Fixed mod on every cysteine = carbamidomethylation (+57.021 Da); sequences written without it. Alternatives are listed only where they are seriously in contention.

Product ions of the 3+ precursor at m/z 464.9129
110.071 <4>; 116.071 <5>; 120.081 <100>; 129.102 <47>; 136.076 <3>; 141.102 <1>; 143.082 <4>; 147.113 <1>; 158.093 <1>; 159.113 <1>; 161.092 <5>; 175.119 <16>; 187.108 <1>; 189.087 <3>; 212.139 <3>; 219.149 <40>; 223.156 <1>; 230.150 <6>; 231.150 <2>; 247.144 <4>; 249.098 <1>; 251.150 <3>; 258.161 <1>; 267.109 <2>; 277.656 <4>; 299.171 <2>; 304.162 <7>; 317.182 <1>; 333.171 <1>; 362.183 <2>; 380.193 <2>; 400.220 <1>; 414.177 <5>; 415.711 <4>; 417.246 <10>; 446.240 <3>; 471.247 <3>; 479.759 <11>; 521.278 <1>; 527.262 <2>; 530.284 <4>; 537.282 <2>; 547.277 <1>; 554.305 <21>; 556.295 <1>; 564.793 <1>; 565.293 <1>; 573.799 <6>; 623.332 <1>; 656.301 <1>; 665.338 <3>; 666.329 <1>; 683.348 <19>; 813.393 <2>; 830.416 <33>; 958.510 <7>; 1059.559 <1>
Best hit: FVSTKFEHLER (confidence 0.99)
Modified residues: none | Theoretical neutral mass: 1391.7197 Da | Share of listed intensity explained: 83% | Backbone bonds with an ion: 10 of 10 | Measured neutral mass: 1391.717 Da | Residues the ladder does not order: none
Assigned peaks: 110.071: Imm-H; 120.081: Imm-F; 158.093: y1-NH3; 159.113: internal VS-CO; 161.092: internal ST-CO; 175.119: y1; 187.108: internal VS; 189.087: internal ST; 212.139: internal TK-H2O; 219.149: a2; 223.156: internal HL-CO; 230.150: internal TK; 247.144: b2; 249.098: internal EH-H2O; 251.150: internal HL; 267.109: internal EH; 277.656: y4++; 299.171: internal STK-H2O; 304.162: y2; 317.182: internal STK; 333.171: y5-H2O++; 362.183: internal EHL-H2O; 380.193: internal EHL; 400.220: y3-NH3; 414.177: internal FEH; 415.711: y6++; 417.246: y3; 471.247: y7-NH3++; 479.759: y7++; 521.278: y8-H2O++; 527.262: internal FEHL; 530.284: y8++; 537.282: y4-NH3; 554.305: y4; 564.793: y9-H2O++; 565.293: y9-H2O++ isotope; 573.799: y9++; 623.332: y10++; 665.338: y5-H2O; 683.348: y5; 813.393: y6-NH3; 830.416: y6; 958.510: y7; 1059.559: y8

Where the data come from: Conditions of this sample: run type: standard. These are HCD spectra. The sample consists of synthetic peptides.